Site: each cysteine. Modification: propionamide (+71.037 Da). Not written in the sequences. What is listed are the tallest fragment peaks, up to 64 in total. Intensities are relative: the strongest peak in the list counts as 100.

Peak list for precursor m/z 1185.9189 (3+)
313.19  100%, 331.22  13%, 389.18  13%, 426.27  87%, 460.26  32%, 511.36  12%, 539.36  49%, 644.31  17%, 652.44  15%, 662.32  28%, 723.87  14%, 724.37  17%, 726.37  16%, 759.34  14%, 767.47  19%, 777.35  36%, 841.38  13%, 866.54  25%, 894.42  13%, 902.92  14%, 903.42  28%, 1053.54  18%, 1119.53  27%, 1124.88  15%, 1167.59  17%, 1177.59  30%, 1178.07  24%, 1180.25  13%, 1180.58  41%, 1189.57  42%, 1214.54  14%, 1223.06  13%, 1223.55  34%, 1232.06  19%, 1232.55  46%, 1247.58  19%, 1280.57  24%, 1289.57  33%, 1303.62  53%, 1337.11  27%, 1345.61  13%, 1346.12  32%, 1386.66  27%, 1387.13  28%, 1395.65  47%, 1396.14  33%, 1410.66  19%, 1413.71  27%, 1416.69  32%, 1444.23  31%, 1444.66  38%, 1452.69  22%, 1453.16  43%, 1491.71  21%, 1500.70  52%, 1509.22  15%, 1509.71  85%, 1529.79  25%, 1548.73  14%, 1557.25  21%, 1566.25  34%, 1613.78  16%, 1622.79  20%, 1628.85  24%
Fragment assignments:
| m/z | ion |
|---|---|
| 331.22 | y2 |
| 460.26 | y3 |
| 662.32 | y5 |
| 777.35 | y6 |
| 389.18 | y6++ |
| 723.87 | y12++ |
| 902.92 | y15++ |
| 1232.06 | y21++ |
| 1345.61 | y23++ |
| 313.19 | b3 |
| 426.27 | b4 |
| 539.36 | b5 |
| 652.44 | b6 |
| 767.47 | b7 |
| 866.54 | b8 |
| 1548.73 | b28++ |
| 644.31 | y5-H2O |
| 759.34 | y6-H2O |
| 894.42 | y15-NH3++ |
| 1280.57 | y22-NH3++ |
| 1337.11 | y23-NH3++ |
| 1500.70 | y26-NH3++ |
| 1557.25 | y27-NH3++ |
| 1613.78 | y28-NH3++ |
| 511.36 | a5 |
| 1180.25 | precursor-NH3+++ |
| 724.37 | y12++ 13C |
| 903.42 | y15++ 13C |
| 1180.58 | precursor-NH3+++ 13C |
| 1232.55 | y21++ 13C |
| 1346.12 | y23++ 13C |
Possible peptides:
1) ALQLILDVLNPETSEDENDRVVVTDDSDERR, 0.90
Mods: none; Elemental formula: C147H243N43O59; Theoretical neutral mass: 3554.7336 Da; Precursor mass error: +0.3 ppm; Intensity explained: 48%; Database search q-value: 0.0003; Organism: Homo sapiens; Neutral mass: 3554.735 Da; Residues the ladder does not order: A1-Q3, L9-N10, P11-D16, E17-D19, R20-D25, S27-D28

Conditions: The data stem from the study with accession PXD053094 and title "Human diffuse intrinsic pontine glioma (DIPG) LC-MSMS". Sample: Homo sapiens. The sample: material: anti-Flag immunoprecipitate from whole-cell lysate; extract: Flag affinity pull-down, SDS-PAGE gel bands. Proteins were cut into peptides with trypsin. Spectra were recorded on Q Exactive HF using HCD fragmentation.